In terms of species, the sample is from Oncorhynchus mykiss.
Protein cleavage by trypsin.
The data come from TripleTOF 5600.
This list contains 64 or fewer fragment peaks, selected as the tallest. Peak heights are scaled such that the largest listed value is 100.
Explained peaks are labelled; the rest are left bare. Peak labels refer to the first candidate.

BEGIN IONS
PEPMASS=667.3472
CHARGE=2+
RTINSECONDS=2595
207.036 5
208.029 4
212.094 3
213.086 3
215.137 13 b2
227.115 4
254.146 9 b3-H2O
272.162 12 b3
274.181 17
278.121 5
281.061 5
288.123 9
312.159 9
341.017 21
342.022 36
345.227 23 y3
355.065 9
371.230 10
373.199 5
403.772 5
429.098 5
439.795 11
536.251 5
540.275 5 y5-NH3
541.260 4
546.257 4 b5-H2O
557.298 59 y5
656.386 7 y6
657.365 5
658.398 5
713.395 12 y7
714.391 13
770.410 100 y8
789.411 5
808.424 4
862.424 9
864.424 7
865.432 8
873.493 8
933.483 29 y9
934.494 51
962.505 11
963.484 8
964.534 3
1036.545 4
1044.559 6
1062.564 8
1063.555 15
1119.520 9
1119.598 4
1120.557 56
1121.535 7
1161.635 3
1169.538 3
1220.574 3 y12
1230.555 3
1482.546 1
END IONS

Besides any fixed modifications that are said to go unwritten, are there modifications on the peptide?
None.

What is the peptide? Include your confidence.
- LTGEYGGVPDVAR (prob. 90%)

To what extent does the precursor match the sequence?
Taking 667.3410 as the calculated m/z, the error equals +9.3 ppm.

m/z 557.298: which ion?
m/z 557.298 = y5; the last 5 residues (PDVAR), charge 1+.

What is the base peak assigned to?
m/z: 770.410 | Ion: y8 | Description: the last 8 residues (GGVPDVAR), charge 1+

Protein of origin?
Aconitate hydratase, mitochondrial (LOC110486418, A0A8C7P2U6), residues 642 to 654 (other genes whose proteins hold it: 16).